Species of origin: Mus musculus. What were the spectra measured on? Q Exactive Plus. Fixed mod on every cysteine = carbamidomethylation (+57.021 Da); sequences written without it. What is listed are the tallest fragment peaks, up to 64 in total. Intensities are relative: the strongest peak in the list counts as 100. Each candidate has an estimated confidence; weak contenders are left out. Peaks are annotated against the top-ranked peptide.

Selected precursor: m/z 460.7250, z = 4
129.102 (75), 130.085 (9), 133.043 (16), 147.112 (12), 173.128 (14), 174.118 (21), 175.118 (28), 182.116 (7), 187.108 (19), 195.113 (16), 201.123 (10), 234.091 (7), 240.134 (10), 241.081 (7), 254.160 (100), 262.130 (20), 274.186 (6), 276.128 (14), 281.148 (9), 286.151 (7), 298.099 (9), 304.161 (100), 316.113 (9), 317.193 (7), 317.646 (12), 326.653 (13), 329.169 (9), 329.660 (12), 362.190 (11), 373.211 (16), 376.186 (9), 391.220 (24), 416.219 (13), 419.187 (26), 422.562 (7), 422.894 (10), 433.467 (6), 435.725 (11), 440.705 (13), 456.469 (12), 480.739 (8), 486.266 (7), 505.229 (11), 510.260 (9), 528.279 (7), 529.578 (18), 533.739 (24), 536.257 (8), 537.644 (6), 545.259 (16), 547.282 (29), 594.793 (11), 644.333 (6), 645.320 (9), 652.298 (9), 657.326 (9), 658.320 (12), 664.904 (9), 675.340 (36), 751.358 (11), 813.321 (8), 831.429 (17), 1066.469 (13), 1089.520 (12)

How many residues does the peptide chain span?
Its length is 15 residues.

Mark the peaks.
y2+ (304.161); b2+ (254.160); y5+ (675.340); y4+ (547.282); y1+ (175.118); y3+ (419.187); b9++ (533.739); b3+ (391.220); b3-H2O++ (187.108); y13+++ (529.578); y7+ (831.429); C(cam) immonium (133.043); y9++ (545.259); b3-H2O+ (373.211); int TV-CO (173.128); b4++ (276.128); b7++ (440.705); b9+ (1066.469); y7++ (416.219); b5++ (326.653); y5-NH3++ (329.660); y5-NH3+ (658.320); b5-H2O++ (317.646); y9+ (1089.520); p-NH3++++ (456.469); b6+ (751.358); y10++ (594.793); b8++ (505.229); int TV (201.123); y5-H2O+ (657.326); b5+ (652.298); int EEG (316.113); y5-H2O++ (329.169); b6++ (376.186); y11++ (645.320); int HC (298.099); y8++ (480.739); y9-H2O++ (536.257); y2-H2O+ (286.151)

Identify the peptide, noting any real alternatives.
* RPHCTVEEGVQKDER - near certain, 99%